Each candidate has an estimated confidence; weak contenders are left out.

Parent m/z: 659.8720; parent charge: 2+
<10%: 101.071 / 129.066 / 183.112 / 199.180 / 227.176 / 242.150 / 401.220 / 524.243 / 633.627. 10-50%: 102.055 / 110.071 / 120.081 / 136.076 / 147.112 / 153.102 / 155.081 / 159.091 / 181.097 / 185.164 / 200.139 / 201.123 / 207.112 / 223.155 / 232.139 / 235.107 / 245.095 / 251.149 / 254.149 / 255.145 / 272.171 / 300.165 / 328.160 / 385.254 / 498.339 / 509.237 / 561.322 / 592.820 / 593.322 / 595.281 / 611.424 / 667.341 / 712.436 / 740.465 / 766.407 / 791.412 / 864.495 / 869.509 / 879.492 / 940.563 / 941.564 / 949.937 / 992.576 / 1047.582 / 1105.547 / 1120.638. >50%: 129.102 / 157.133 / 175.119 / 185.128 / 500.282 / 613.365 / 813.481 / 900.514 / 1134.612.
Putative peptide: AISFSTVLPVER
Estimated confidence: 0.99
Molecular formula: C60H99N15O18 | Monoisotopic mass: 1317.7293 Da | Precursor error: +0.1 ppm | Explained intensity: 50% | Measured neutral mass: 1317.729 Da
What each peak is: 900.514 [y8], 157.133 [a2], 500.282 [y4], 175.119 [y1], 1134.612 [y10], 613.365 [y5], 185.128 [b2], 813.481 [y7], 120.081 [imm F], 712.436 [y6], 207.112 [SF-CO internal], 1047.582 [y9], 254.149 [b3-H2O], 235.107 [SF internal], 201.123 [IS internal], 102.055 [imm E], 401.220 [b4-H2O], 183.112 [IS-H2O internal]
Likely co-fragmented peptide: KMYGPTIPM(ox)AEEILIPR/3 at m/z 659.02, with 272.171 [y2], 385.254 [y3], 498.339 [y4], 611.424 [y5], 740.465 [y6], 791.412 [b7], 869.509 [y7]

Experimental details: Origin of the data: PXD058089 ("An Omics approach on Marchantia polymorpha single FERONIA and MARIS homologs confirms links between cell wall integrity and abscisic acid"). The material is from Marchantia polymorpha. Sample conditions: run type: fraction series; material: thallus with rhizoids; pooled conditions: Tak-1, Tak-2, Mpfer-1, Mpmri-1; extract: strong cation exchange fractionation; fraction: SCX fraction 8. Proteolytic enzyme: trypsin. Tandem mass spectra were obtained on Q Exactive Plus by means of HCD fragmentation.